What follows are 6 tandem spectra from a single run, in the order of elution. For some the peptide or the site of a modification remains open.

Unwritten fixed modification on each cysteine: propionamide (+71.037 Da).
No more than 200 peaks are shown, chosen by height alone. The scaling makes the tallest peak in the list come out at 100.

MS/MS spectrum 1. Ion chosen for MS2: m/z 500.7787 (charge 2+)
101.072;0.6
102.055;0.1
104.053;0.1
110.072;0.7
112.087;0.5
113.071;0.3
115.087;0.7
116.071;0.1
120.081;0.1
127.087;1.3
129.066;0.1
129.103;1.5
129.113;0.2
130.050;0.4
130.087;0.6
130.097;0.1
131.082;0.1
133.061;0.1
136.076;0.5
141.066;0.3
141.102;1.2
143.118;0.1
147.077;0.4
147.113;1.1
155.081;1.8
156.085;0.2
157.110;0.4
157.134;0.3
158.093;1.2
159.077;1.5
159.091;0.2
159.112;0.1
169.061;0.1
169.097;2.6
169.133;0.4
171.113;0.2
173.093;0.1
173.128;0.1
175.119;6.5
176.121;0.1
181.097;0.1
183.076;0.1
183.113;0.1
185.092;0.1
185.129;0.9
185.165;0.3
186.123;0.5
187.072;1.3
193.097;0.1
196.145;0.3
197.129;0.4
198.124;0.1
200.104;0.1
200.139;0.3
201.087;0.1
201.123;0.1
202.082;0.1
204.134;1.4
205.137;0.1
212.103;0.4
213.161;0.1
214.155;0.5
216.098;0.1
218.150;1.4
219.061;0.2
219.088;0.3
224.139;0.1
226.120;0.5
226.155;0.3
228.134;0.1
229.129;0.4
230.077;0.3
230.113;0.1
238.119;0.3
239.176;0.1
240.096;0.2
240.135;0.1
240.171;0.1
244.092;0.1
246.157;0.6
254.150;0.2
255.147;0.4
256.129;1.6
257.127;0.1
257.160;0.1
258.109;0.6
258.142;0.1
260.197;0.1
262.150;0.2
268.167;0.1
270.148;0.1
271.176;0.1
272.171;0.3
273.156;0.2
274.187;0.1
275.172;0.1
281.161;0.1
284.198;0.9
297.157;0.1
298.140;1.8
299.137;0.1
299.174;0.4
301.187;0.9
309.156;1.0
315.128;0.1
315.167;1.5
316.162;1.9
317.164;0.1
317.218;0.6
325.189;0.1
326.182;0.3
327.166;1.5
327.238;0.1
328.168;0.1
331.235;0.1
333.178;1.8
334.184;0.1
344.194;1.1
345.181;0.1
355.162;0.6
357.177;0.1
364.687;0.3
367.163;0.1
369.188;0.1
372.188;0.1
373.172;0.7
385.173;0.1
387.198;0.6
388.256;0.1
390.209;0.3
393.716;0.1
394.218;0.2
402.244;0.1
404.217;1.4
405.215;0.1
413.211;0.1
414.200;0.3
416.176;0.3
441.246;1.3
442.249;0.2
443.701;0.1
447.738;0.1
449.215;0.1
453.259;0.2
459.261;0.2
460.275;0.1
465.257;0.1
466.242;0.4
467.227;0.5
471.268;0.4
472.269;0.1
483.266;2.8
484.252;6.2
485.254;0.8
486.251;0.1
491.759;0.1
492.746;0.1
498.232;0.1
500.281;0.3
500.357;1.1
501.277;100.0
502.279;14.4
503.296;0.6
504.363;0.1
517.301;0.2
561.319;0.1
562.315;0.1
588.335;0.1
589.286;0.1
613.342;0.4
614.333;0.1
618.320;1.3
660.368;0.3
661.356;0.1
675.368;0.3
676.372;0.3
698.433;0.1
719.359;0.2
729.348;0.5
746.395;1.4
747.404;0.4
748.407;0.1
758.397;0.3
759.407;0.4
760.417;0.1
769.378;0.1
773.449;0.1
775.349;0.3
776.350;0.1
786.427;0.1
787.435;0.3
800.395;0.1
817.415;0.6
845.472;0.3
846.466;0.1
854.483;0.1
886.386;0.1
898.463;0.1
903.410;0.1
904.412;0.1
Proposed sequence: unidentified

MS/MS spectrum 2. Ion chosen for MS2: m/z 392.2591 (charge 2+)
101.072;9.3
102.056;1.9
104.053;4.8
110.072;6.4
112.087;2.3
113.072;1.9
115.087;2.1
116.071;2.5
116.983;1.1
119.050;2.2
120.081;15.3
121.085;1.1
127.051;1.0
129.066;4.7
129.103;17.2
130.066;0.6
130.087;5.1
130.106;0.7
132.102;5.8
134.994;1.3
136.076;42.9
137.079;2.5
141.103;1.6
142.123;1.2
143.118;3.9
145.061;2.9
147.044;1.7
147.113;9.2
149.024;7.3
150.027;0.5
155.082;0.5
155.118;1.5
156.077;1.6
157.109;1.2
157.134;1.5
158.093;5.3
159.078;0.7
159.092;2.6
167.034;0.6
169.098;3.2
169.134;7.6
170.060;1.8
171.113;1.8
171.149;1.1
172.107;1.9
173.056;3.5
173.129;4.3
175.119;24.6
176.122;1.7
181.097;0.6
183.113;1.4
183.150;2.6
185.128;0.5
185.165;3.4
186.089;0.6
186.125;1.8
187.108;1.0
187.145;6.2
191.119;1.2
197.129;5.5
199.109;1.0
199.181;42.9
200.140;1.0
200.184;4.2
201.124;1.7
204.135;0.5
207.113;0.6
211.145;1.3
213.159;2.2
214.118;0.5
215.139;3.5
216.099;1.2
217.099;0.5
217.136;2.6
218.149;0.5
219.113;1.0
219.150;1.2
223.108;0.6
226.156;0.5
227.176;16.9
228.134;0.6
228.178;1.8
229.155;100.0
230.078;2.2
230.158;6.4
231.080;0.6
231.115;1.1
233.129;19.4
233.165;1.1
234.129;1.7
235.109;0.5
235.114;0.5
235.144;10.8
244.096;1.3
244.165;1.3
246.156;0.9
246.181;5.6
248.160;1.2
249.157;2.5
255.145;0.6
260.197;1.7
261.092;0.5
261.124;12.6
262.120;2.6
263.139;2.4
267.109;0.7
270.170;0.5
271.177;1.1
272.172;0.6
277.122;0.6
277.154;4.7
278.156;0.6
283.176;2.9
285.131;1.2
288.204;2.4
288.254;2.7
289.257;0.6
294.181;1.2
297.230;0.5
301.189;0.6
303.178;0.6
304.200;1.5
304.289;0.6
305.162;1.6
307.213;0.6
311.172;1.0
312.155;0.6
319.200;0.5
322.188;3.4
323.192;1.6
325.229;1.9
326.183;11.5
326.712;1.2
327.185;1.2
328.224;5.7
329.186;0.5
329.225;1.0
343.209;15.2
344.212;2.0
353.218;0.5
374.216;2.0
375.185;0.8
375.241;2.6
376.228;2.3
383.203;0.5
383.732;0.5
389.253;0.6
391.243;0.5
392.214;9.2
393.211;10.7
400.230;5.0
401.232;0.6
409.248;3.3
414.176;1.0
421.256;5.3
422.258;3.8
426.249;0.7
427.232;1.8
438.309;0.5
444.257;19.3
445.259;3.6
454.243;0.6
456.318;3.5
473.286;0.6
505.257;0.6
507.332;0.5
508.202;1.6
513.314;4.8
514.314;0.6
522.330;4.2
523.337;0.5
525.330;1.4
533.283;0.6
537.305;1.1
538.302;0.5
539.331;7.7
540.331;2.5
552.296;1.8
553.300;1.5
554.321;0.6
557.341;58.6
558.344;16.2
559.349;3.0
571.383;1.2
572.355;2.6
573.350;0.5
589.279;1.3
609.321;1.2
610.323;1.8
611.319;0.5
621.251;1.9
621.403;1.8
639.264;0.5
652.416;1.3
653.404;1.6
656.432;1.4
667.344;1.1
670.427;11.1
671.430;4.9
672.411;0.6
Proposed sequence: LLLTPAR
Certainty: high, 90%
Chemical formula: C36H66N10O9; Matched intensity: 34%; Bonds covered: 6 of 6
Peak assignments:
112.087 Imm-R-NH3
157.109 y1-H2O
158.093 y1-NH3
175.119 y1
176.122 y1 13C
199.181 a2
200.184 a2 13C
214.118 y4-NH3++
227.176 b2
228.178 b2 13C
246.156 y2
270.170 y5-H2O++
326.183 y3-NH3
326.712 y6-H2O++
327.185 y3-NH3 13C
328.224 internal-LLT
329.225 internal-LLT 13C
343.209 y3
344.212 y3 13C
426.249 y4-H2O
427.232 y4-NH3
444.257 y4
445.259 y4 13C
539.331 y5-H2O
540.331 y5-H2O 13C
557.341 y5
558.344 y5 13C
559.349 y5 13C2
652.416 y6-H2O
653.404 y6-NH3
670.427 y6
671.430 y6 13C
Likely interfering peptide: DGGMVFR (2+, m/z 391.19): b2 173.056, b3 230.078, y2 322.188, y3 421.256, y4 552.296, y5 609.321

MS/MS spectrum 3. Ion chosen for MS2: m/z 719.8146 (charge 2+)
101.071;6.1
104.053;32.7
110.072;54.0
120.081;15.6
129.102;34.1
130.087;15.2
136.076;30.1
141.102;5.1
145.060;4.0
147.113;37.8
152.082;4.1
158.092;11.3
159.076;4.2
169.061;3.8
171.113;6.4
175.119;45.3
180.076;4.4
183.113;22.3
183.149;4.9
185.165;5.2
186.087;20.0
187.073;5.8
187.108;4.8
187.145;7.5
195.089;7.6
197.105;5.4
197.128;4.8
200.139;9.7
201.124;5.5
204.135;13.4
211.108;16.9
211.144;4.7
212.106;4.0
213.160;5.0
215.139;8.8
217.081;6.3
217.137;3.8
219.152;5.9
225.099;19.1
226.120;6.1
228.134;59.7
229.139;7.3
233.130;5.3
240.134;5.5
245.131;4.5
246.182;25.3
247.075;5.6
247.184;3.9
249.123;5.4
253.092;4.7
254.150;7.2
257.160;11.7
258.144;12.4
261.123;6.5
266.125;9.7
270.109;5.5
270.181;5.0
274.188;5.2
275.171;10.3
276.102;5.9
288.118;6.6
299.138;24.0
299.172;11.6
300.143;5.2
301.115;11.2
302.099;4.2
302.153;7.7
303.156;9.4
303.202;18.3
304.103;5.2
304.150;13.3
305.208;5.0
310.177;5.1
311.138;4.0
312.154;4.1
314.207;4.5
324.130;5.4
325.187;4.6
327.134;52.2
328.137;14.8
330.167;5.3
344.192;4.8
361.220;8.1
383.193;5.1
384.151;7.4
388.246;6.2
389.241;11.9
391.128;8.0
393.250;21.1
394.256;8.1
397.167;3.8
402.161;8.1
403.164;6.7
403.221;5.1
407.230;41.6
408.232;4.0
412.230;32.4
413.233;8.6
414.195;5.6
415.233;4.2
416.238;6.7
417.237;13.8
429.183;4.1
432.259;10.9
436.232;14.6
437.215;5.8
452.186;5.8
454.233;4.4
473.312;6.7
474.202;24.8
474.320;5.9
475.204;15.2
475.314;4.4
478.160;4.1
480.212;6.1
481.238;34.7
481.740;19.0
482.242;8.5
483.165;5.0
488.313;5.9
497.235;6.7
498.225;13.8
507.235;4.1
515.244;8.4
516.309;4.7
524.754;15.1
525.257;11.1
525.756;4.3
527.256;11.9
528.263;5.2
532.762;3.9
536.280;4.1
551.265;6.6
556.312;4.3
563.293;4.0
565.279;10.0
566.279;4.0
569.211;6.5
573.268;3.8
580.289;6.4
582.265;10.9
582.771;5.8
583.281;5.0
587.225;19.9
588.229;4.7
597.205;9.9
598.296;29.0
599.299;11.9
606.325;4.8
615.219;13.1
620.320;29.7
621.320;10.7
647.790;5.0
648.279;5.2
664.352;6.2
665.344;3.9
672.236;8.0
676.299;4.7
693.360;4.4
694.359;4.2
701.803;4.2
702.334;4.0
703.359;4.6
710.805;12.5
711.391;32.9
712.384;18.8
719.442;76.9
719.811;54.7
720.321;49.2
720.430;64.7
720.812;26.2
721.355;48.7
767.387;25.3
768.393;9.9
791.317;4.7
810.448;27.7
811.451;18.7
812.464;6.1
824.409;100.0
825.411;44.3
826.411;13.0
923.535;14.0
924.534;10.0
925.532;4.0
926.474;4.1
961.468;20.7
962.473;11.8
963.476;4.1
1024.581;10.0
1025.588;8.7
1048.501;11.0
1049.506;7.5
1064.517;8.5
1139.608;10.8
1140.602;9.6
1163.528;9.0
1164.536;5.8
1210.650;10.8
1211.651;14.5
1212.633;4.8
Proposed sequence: not identified
Seems to contain ions of: LNADTLVIADHQK (2+, m/z 719.39): y1 147.113, b2 228.134, y2 275.171, b3 299.172, y3 412.230, b4 414.195, b5 515.244, y4 527.256, y5 598.296, y7 810.448, y8 923.535, y9 1024.581, y10 1139.608, y11 1210.650

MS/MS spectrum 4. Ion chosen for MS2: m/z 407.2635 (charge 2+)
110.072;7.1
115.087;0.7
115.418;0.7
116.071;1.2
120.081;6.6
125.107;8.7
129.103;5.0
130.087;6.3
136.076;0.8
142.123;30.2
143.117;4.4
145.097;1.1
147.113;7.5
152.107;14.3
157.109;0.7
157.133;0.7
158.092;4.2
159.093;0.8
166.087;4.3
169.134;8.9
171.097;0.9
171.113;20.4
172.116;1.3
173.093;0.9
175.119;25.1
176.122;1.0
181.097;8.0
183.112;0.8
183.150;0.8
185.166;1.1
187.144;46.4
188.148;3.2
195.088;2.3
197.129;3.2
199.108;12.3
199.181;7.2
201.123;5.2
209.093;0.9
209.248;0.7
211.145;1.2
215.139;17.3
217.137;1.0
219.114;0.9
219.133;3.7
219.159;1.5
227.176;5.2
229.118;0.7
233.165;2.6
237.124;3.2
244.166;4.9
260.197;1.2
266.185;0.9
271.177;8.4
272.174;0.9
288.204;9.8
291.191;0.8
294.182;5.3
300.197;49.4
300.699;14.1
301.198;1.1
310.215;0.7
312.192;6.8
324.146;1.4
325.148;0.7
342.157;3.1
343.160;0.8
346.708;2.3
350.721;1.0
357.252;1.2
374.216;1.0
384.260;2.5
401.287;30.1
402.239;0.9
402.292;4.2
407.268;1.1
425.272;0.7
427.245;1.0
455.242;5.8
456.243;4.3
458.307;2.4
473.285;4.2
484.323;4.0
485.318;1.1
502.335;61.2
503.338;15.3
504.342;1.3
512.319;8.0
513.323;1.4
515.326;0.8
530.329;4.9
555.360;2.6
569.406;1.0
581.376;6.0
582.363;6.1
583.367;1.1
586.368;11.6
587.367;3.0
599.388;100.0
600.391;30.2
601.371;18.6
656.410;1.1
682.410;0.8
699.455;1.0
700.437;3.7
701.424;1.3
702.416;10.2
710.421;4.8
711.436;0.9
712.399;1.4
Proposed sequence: LTPTILR
Certainty: high, 95%
Chemical formula: C37H68N10O10; Matched intensity: 67%; Bonds covered: 6 of 6
Peak assignments:
157.109 y1-H2O
158.092 y1-NH3
171.113 internal-TP-CO
172.116 internal-TP-CO 13C
175.119 y1
176.122 y1 13C
181.097 internal-TP-H2O
187.144 a2
188.148 a2 13C
197.129 b2-H2O
199.108 internal-TP
199.181 internal-IL-CO
215.139 b2
227.176 internal-IL
271.177 y2-NH3
288.204 y2
291.191 y5-H2O++
294.182 b3-H2O
300.197 y5++
300.699 y5++ 13C
301.198 y5++ 13C2
312.192 b3
350.721 y6++
384.260 y3-NH3
401.287 y3
402.292 y3 13C
484.323 y4-H2O
502.335 y4
503.338 y4 13C
504.342 y4 13C2
581.376 y5-H2O
582.363 y5-NH3
583.367 y5-NH3 13C
599.388 y5
600.391 y5 13C
700.437 y6

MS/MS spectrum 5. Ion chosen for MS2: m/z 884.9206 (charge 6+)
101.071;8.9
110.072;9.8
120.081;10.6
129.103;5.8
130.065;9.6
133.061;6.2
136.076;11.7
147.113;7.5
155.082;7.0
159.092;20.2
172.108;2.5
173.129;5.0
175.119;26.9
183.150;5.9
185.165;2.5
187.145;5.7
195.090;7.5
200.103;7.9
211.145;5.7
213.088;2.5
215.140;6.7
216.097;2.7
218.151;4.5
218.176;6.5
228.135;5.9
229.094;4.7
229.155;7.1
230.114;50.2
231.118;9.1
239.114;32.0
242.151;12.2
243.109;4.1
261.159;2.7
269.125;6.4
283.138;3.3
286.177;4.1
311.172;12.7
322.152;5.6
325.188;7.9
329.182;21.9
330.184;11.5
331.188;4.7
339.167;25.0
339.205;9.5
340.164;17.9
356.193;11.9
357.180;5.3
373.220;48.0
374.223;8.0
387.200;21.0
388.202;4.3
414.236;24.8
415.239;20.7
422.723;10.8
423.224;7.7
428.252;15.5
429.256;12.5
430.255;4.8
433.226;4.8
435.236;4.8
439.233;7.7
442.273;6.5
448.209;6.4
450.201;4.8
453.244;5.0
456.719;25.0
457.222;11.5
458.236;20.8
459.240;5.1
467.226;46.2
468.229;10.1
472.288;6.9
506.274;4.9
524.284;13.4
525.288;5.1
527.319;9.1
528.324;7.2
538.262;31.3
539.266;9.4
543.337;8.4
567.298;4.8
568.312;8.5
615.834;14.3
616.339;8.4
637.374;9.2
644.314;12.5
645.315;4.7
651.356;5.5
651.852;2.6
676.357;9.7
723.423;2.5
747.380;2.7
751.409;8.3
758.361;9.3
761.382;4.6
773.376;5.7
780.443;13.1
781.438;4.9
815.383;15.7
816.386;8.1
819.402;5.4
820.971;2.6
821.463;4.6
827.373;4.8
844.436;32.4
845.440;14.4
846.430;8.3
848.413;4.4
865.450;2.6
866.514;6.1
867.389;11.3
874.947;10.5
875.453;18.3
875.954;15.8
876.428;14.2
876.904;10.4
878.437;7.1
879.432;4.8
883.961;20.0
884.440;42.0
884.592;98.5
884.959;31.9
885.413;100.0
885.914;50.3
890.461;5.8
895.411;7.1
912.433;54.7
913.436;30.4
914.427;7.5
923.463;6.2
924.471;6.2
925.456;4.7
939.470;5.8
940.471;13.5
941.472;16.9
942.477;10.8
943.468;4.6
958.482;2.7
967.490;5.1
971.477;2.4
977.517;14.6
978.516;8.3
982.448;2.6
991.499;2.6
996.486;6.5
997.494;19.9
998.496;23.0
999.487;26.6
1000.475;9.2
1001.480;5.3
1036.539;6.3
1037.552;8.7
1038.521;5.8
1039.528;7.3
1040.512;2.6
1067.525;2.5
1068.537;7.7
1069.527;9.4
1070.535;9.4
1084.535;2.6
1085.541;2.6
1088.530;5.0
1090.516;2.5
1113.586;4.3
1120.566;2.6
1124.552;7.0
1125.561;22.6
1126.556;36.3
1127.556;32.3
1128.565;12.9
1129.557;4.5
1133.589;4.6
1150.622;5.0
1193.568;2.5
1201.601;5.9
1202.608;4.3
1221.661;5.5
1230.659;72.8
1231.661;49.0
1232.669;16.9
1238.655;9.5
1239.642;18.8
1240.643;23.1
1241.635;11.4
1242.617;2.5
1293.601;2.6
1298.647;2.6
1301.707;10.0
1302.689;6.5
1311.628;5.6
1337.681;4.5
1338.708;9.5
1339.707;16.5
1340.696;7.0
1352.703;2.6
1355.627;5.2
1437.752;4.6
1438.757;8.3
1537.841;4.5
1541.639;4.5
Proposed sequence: unknown

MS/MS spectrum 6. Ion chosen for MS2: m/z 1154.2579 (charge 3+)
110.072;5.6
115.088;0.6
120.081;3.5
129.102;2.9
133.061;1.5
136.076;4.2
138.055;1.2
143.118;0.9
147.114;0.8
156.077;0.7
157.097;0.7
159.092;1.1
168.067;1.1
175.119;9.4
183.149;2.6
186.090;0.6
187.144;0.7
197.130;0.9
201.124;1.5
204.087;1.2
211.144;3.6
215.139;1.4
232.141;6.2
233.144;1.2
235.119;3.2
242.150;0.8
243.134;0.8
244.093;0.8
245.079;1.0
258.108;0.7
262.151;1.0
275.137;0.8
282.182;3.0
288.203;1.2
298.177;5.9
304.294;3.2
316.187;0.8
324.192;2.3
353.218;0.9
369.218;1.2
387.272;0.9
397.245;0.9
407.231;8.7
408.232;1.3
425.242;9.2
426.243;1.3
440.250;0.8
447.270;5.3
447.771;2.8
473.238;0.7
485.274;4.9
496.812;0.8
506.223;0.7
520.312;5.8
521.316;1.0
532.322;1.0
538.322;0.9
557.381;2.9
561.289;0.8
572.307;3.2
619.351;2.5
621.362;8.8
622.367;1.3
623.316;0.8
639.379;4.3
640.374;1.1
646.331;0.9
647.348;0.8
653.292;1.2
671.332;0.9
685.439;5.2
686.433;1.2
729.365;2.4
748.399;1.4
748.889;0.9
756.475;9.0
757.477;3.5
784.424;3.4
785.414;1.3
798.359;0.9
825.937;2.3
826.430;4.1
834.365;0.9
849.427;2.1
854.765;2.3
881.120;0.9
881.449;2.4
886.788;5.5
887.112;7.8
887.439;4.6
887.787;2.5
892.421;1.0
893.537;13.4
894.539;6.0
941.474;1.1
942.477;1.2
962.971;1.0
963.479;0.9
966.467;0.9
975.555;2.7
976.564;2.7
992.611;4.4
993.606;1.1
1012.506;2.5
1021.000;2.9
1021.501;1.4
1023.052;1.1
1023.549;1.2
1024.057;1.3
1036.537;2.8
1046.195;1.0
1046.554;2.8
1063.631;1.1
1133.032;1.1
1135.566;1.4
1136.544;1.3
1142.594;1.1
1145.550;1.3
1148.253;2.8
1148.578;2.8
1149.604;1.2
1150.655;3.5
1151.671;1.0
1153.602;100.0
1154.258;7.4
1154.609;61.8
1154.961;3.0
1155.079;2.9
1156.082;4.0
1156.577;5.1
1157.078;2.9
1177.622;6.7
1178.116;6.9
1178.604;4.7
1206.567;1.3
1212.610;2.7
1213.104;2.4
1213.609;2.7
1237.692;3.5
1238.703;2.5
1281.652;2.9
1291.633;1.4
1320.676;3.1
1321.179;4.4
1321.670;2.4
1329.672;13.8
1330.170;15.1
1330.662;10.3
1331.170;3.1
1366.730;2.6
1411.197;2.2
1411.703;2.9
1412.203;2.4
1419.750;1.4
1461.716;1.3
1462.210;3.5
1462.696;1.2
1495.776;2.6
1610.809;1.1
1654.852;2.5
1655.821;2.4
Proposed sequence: QIVTLTYPHIGNVGTNAADEESSAVHAQGLVIR
Certainty: high, 90%
Chemical formula: C150H242N44O50; Matched intensity: 26%; Bonds covered: 15 of 32
Peak assignments:
110.072 Imm-H
136.076 Imm-Y
175.119 y1
242.150 b2
258.108 internal-AAD
288.203 y2
298.177 internal-TLT-H2O
316.187 internal-TLT
324.192 b3-NH3
387.272 y3
425.242 b4-NH3
426.243 b4-NH3 13C
447.270 y8++
447.771 y8++ 13C
496.812 y9++
532.322 y10++
538.322 b5-NH3
557.381 y5
619.351 y12++
639.379 b6-NH3
685.439 y6
748.399 y14++
756.475 y7
757.477 y7 13C
893.537 y8
894.539 y8 13C
975.555 y9-NH3
976.564 y9-NH3 13C
992.611 y9
993.606 y9 13C
1036.537 b9-NH3
1063.631 y10
1148.253 prec-H2O+++
1148.578 prec-H2O+++ 13C
1150.655 y11
1156.082 b22++
1156.577 b22++ 13C
1157.078 b22++ 13C2
1237.692 y12
1238.703 y12 13C
1320.676 b12-NH3
1321.670 b12-NH3 13C
1366.730 y13
1419.750 b13-NH3
1495.776 y14
1610.809 y15

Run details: Peptides were generated by digestion with trypsin. Instrument used: Q Exactive.